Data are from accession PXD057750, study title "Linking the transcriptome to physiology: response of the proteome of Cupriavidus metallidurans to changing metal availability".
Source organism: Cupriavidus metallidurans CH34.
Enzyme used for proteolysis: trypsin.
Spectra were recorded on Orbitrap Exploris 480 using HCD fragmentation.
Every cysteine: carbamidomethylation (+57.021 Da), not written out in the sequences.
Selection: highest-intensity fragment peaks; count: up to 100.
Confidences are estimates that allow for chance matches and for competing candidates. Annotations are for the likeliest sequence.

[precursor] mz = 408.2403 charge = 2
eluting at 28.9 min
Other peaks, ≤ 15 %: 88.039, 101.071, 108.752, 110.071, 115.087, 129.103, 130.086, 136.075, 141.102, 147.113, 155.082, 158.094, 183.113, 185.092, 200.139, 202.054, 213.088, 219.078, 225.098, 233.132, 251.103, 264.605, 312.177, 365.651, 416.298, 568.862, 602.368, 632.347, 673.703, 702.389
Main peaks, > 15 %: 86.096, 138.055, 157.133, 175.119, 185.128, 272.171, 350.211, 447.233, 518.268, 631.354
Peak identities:
175.12 y1
447.23 y5
518.27 y6
631.35 y7
702.39 y8
185.13 b2
158.09 y1-NH3
157.13 a2
86.10 imm(L/I)
Top hit: IAIAGASGR, very strong
Mods: none
Theoretical neutral mass: 814.4661 Da
Explained intensity: 50%
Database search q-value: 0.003
Protein match: 4-hydroxy-tetrahydrodipicolinate reductase (dapB, Q1LJ29)
Location: 3-11